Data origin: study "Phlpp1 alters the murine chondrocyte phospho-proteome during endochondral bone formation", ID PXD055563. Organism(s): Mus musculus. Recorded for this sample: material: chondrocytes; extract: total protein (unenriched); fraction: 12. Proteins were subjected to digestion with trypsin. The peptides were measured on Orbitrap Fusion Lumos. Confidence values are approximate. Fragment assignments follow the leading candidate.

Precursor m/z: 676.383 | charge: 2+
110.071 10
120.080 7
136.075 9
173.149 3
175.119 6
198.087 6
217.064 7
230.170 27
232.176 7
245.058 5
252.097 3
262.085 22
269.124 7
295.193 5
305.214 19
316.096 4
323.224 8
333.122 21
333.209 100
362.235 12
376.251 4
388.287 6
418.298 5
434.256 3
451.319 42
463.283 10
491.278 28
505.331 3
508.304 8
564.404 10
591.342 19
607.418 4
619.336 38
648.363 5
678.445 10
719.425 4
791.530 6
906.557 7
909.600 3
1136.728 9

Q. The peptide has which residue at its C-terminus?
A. K, that is, lysine.

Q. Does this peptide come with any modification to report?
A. Yes. Mods: oxidation on M1 and a TMTpro tag on K9.

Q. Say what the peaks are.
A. y1 at 451.319 | b2 at 262.085 | b3 at 333.122 | cleaved tag at 305.214 | y2 at 564.404 | y3 at 678.445 | y5 at 906.557 | b3-CH4SO at 269.124 | b2-CH4SO at 198.087 | y4 at 791.530 | b2-NH3 at 245.058 | b3-NH3 at 316.096

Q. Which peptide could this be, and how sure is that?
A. M(ox)NALDLNLK(tmtpro)
Estimated confidence: 99%

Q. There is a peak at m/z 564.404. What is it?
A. The peak at m/z 564.404 is the ion y2, which here means the last 2 residues (LK), charge 1+.

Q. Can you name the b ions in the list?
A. b2 and b3.